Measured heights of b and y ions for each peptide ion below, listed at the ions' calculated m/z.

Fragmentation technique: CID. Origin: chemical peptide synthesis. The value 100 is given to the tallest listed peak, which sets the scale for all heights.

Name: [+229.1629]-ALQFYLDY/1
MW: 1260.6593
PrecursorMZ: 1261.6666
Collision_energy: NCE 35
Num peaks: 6
414.291 4 b2
542.350 16 b3
689.418 27 b4
852.482 33 b5
965.566 28 b6
1080.593 100 b7

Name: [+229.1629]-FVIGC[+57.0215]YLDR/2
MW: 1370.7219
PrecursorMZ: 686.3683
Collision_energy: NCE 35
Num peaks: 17
290.146 2 y2
377.239 56 b1
392.176 2 y6^2
403.230 3 y3
448.718 15 y7^2
476.307 63 b2
566.293 7 y4
589.391 43 b3
646.413 18 b4
726.324 6 y5
783.345 53 y6
806.443 34 b5
896.429 66 y7
969.507 33 b6
995.498 62 y8
1082.591 20 b7
1197.618 100 b8

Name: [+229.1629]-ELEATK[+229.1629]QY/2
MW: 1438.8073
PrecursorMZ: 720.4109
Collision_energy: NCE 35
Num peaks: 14
310.140 1 y2
359.213 27 b1
472.297 18 b2
565.845 54 b6^2
601.339 48 b3
629.874 100 b7^2
667.398 12 y3
672.377 16 b4
768.445 17 y4
773.424 11 b5
839.482 40 y5
968.525 24 y6
1081.609 28 y7
1130.682 3 b6

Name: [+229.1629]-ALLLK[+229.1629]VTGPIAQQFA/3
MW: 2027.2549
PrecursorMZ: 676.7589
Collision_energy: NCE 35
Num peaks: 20
237.123 7 y2
301.207 3 b1
365.182 3 y3
414.291 7 b2
493.241 3 y4
499.362 21 b5^2
527.375 10 b3
548.897 62 b6^2
564.278 10 y5
599.420 59 b7^2
627.931 45 b8^2
640.460 10 b4
733.000 59 b10^2
751.451 3 y12^2
768.518 55 b11^2
774.414 7 y7
831.436 14 y8
832.547 55 b12^2
896.577 100 b13^2
932.484 7 y9

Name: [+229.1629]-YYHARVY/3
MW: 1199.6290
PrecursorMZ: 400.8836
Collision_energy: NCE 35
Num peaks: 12
182.081 2 y1
281.150 1 y2
323.177 16 y5^2
347.182 100 b3^2
382.700 26 b4^2
393.234 9 b1
437.251 8 y3
460.751 8 b5^2
508.288 58 y4
510.285 6 b6^2
556.297 43 b2
645.347 5 y5

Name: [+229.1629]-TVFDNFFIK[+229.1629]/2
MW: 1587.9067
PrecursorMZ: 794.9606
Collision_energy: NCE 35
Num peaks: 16
331.218 14 b1
376.276 30 y1
430.286 16 b2
489.360 18 y2
577.355 10 b3
636.428 22 y3
692.382 100 b4
783.497 7 y4
806.425 12 b5
897.540 94 y5
953.493 20 b6
1012.567 20 y6
1100.561 27 b7
1159.635 32 y7
1213.646 25 b8
1258.703 18 y8

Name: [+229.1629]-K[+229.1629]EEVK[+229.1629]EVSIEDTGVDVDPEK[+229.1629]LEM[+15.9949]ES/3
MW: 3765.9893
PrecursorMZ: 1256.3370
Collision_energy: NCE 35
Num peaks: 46
358.739 6 b2^2
587.428 2 b1
651.423 1 b5^2
715.945 11 b6^2
716.471 9 b2
765.479 18 b7^2
808.995 10 b8^2
818.403 2 y12^2
845.513 4 b3
865.537 11 b9^2
930.058 12 b10^2
944.582 3 b4
954.951 2 y15^2
981.512 4 y6
987.572 74 b11^2
1038.096 14 b12^2
1066.606 13 b13^2
1076.014 2 y17^2
1110.555 1 y7
1116.141 22 b14^2
1119.530 4 y18^2
1169.064 7 y19^2
1173.654 43 b15^2
1207.608 68 y8
1223.188 13 b16^2
1280.702 100 b17^2
1301.840 7 b5
1322.635 5 y9
1329.228 2 b18^2
1393.749 4 b19^2
1412.215 3 y21^2
1421.703 7 y10
1430.882 2 b6
1461.749 2 y22^2
1529.951 3 b7
1536.730 5 y11
1572.378 2 b20^2
1616.983 2 b8
1628.920 1 b21^2
1635.798 2 y12
1692.820 2 y13
1693.442 2 b22^2
1730.067 4 b9
1793.868 7 y14
1908.895 3 y15
1974.136 2 b11

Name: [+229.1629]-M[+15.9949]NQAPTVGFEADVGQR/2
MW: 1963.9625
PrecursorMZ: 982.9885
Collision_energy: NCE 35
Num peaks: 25
360.199 5 y3
377.206 3 b1
459.267 100 y4
491.249 3 b2
574.294 4 y5
619.307 12 b3
645.331 23 y6
690.344 25 b4
774.374 5 y7
888.445 6 b6
921.442 6 y8
987.513 3 b7
1044.535 2 b8
1077.532 7 y10
1178.580 3 y11
1191.603 4 b9
1275.633 69 y12
1320.646 12 b10
1346.670 22 y13
1391.683 3 b11
1474.729 3 y14
1506.710 33 b12
1588.771 10 y15
1605.778 3 b13
1790.858 4 b15

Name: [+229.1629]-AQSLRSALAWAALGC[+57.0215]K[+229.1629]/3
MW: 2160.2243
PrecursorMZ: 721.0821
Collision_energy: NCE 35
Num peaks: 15
376.276 12 y1
536.306 12 y2
564.340 8 b9^2
593.328 23 y3
657.380 19 b10^2
688.882 15 y11^2
692.899 31 b11^2
706.412 100 y4
728.417 31 b12^2
777.449 12 y5
785.483 23 b5
813.470 4 b14^2
848.486 8 y6
893.485 8 b15^2
931.019 4 y15^2

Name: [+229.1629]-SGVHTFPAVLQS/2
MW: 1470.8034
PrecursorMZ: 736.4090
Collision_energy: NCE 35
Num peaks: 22
234.108 1 y2
347.193 4 y3
429.737 5 b6^2
446.261 1 y4
473.292 3 b3
478.264 2 b7^2
513.782 17 b8^2
549.801 15 y10^2
563.316 54 b9^2
578.311 1 y11^2
610.351 8 b4
614.351 29 y6
619.858 59 b10^2
683.888 100 b11^2
711.399 7 b5
761.419 4 y7
858.467 47 b6
862.467 1 y8
999.526 2 y9
1026.557 5 b8
1125.625 15 b9
1238.709 9 b10

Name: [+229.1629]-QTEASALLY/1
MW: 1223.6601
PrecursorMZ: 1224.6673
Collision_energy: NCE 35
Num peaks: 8
358.229 2 b1
459.276 2 b2
588.319 12 b3
659.356 12 b4
746.388 19 b5
817.425 45 b6
930.509 97 b7
1043.593 100 b8